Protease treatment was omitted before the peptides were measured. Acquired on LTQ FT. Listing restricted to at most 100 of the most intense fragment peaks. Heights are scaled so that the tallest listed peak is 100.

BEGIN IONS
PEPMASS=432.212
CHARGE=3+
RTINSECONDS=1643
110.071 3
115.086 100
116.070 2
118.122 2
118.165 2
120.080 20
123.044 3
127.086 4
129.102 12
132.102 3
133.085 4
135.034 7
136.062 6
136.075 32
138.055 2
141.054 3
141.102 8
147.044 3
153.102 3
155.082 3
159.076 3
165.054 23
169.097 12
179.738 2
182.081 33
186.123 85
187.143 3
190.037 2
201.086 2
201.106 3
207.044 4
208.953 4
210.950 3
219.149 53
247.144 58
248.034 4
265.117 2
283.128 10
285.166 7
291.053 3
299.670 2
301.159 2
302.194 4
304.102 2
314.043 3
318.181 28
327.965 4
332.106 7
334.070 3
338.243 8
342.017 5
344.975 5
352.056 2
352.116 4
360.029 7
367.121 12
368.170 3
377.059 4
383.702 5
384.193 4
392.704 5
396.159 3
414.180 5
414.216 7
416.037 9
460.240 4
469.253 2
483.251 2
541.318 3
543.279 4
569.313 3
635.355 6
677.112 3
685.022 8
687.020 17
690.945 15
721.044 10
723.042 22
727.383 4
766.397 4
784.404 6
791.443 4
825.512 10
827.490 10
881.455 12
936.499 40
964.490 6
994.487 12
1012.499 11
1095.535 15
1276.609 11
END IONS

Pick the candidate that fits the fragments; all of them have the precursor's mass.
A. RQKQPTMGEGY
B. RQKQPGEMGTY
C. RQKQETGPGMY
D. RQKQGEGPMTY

Best fit: D

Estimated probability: 0.99
Peaks accounted for: [(182.081, "y1"), (136.075, "imm Y"), (1095.535, "b10-H2O"), (881.455, "b8"), (994.487, "b9-H2O"), (1012.499, "b9"), (283.128, "y2"), (285.166, "b2"), (784.404, "b7"), (392.704, "b7^2"), (383.702, "b7-H2O^2"), (384.193, "b7-NH3^2"), (766.397, "b7-H2O"), (727.383, "b6"), (396.159, "y3-H2O"), (541.318, "b4"), (265.117, "y2-H2O"), (299.670, "b5^2")]